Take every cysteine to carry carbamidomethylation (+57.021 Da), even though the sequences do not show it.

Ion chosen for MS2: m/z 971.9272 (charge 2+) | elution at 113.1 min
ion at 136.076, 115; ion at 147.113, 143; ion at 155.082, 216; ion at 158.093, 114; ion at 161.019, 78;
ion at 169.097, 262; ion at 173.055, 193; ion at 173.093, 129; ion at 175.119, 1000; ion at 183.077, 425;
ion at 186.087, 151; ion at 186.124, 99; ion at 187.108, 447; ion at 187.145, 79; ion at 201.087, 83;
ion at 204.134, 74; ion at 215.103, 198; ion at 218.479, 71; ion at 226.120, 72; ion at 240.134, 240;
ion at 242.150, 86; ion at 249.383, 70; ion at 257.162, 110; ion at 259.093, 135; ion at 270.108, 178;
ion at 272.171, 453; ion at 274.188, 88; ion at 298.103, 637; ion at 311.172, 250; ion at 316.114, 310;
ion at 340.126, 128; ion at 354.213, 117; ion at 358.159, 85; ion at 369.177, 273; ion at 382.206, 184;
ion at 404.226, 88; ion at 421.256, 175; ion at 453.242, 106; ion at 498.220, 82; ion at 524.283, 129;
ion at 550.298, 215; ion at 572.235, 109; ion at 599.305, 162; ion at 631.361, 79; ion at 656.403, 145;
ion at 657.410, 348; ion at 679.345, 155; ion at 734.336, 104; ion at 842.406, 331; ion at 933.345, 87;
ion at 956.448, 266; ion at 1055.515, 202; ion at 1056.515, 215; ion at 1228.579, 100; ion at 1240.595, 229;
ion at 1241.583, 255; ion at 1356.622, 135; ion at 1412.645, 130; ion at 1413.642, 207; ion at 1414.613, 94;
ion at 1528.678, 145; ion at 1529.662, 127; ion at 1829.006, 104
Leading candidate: EADVDGDGQ[Deamidated]VNYEEFVR (leaning, 80%); EADVDGDGQVNYEEFVR isolated at M+1 (doubtful, 15%)
Protein match: Calmodulin (P04352) | Position in protein: 131-147 | Species: Chlamydomonas reinhardtii | Observed mass: 1941.840 Da
Annotation, assuming the first: 136.076 is Imm-Y, 158.093 is y1-NH3, 173.055 is DG internal, 173.093 is a2, 175.119 is y1, 183.077 is b2-H2O, 187.108 is DV-CO internal, 201.087 is b2, 215.103 is DV internal, 257.162 is y2-NH3, 259.093 is EE internal, 274.188 is y2, 298.103 is b3-H2O, 316.114 is b3, 404.226 is y3-NH3, 421.256 is y3, 550.298 is y4, 679.345 is y5, 842.406 is y6, 956.448 is y7, 1055.515 is y8, 1056.515 is y8 M+1, 1241.583 is y10, 1413.642 is y12

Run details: The biological material was derived from Chlamydomonas reinhardtii. Sample details: strain: M32; genotype: wild type; material: isolated cilia. Proteolysis was carried out with trypsin. Peptides were fragmented with HCD and the spectra were recorded on Q Exactive HF.